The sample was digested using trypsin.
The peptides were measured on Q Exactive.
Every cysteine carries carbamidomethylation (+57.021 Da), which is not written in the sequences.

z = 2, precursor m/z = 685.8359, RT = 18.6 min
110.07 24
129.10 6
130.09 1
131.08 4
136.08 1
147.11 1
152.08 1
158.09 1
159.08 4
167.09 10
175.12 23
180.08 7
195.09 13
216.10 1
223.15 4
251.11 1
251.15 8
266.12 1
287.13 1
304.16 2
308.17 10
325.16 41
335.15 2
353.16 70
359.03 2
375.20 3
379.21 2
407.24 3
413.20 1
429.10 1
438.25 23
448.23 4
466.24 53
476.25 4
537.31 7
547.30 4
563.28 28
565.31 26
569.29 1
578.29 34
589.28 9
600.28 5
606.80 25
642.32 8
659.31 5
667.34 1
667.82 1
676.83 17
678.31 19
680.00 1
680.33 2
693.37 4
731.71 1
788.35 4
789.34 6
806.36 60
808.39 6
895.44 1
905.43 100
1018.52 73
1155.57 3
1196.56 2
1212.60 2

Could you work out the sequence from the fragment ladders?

Taking the precursor at m/z 685.8359 with its charge of 2+, we get a neutral mass of 1369.657 Da.

From the C-terminus, the y series, with water plus one proton (19.018) as its origin:
y1 175.12: +156.10 = R
y2 304.16: +129.04 = E
y3 375.20: +71.04 = A
y4 476.25: +101.05 = T
y5 563.28: +87.03 = S
y6 678.31: +115.03 = D
y7 806.36: +128.05 = Q
y8 905.43: +99.07 = V
y9 1018.52: +113.09 = L/I
y10 1155.57: +137.05 = H
y11 1212.60: +57.03 = G
Remainder from the last y ion to MH+: 158.06 = perhaps A + S, or G + T (order unknown)

b series | from N-terminus | start H+ (1.007):
b2 159.08: +158.07 = perhaps A + S, or G + T (order unknown)
b3 216.10: +57.02 = G
b4 353.16: +137.06 = H
b5 466.24: +113.08 = L/I
b6 565.31: +99.07 = V
b7 693.37: +128.06 = Q
b8 808.39: +115.02 = D
b? 1196.56: +388.17 = a gap, left open
End of the b ladder to MH+ - H2O: 156.09 = R

Result: <158.07>GHLVQDSTAER, incomplete where a mass is shown. I and L are not distinguished.

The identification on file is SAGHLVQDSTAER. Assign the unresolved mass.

SA weighs 158.069, for the gap of 158.07.
The peptide's calculated mass is 1369.659 Da.

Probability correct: 99%
Fragment matches: 110.07 -> imm H | 131.08 -> a2 | 158.09 -> y1-NH3 | 159.08 -> b2 | 167.09 -> internal GH-CO | 175.12 -> y1 | 195.09 -> internal GH | 216.10 -> b3 | 223.15 -> internal HL-CO | 251.15 -> internal HL | 266.12 -> internal AGH | 287.13 -> y2-NH3 | 304.16 -> y2 | 308.17 -> internal GHL | 325.16 -> a4 | 335.15 -> b4-H2O | 353.16 -> b4 | 375.20 -> y3 | 379.21 -> internal AGHL | 407.24 -> internal GHLV | 438.25 -> a5 | 448.23 -> b5-H2O | 466.24 -> b5 | 476.25 -> y4 | 537.31 -> a6 | 547.30 -> b6-H2O | 563.28 -> y5 | 565.31 -> b6 | 569.29 -> y10-H2O(2+) | 578.29 -> y10(2+) | 606.80 -> y11(2+) | 642.32 -> y12(2+) | 676.83 -> precursor-H2O(2+) | 678.31 -> y6 | 693.37 -> b7 | 788.35 -> y7-H2O | 789.34 -> y7-NH3 | 806.36 -> y7 | 808.39 -> b8 | 905.43 -> y8 | 1018.52 -> y9 | 1155.57 -> y10 | 1196.56 -> b12 | 1212.60 -> y11